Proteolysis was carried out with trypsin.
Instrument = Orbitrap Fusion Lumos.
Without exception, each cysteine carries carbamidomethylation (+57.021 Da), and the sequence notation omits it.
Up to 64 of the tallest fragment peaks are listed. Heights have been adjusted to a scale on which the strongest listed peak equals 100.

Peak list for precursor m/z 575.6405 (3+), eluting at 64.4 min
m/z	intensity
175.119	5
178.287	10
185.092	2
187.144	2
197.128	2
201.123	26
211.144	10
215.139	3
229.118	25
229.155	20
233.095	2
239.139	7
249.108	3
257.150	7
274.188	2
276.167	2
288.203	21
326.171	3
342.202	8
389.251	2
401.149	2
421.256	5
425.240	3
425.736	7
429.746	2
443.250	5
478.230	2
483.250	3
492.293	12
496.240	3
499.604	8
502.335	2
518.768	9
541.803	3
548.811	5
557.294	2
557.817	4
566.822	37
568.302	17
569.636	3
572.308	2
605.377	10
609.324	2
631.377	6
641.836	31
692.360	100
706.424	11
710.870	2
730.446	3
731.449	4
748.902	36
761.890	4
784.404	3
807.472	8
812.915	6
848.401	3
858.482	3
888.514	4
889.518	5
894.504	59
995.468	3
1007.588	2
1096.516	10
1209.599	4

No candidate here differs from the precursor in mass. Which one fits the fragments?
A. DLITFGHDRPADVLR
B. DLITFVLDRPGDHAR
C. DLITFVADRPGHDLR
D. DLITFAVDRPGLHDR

C, i.e. DLITFVADRPGHDLR. b and y ion matches: 10 for A, 9 for B, 12 for C and 10 for D.

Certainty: 99%
Peaks accounted for:
y(1): 175.119
int. IT-CO: 187.144
int. IT-H2O: 197.128
a(2): 201.123
int. IT: 215.139
b(2): 229.118
y(2): 288.203
b(3): 342.202
b(4)-H2O: 425.240
y(7)++: 425.736
b(4): 443.250
y(8)++: 483.250
y(13)+++: 499.604
y(9)++: 518.768
y(10)++: 568.302
prec-H2O+++: 569.636
b(5)-H2O: 572.308
y(11)++: 641.836
y(12)++: 692.360
y(13)++: 748.902